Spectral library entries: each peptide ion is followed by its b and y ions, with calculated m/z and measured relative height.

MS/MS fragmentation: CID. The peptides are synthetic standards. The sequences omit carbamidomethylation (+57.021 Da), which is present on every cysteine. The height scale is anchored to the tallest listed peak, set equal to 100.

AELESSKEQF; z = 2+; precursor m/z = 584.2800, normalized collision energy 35
166.086 4 y1
201.087 24 b2
294.145 7 y2
314.171 20 b3
423.187 5 y3
437.711 6 b8(2+)
443.214 33 b4
484.240 65 y8(2+)
501.741 100 b9(2+)
530.246 13 b5
548.761 3 y9(2+)
551.282 16 y4
617.278 9 b6
638.314 30 y5
725.346 82 y6
745.373 11 b7
854.389 49 y7
874.415 26 b8
967.473 42 y8
1002.474 57 b9

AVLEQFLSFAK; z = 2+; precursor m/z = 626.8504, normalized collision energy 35
218.150 8 y2
284.197 14 b3
365.218 32 y3
413.239 15 b4
420.734 4 y7(2+)
452.250 100 y4
485.256 2 y8(2+)
541.298 94 b5
565.334 26 y5
591.332 6 y10(2+)
688.366 17 b6
712.403 42 y6
801.451 53 b7
840.461 61 y7
888.483 20 b8
969.504 57 y8
1035.551 6 b9
1082.588 61 y9
1106.588 19 b10

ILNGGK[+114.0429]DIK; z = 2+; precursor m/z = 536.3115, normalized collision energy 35
227.175 23 b2
260.197 27 y2
341.218 6 b3
366.206 2 y6(2+)
375.224 4 y3
398.240 2 b4
423.227 59 y7(2+)
455.261 2 b5
463.259 1 b8(2+)
479.769 44 y8(2+)
617.362 4 y4
674.383 11 y5
697.399 3 b6
731.405 30 y6
812.426 32 b7
845.448 100 y7
925.510 8 b8
958.532 5 y8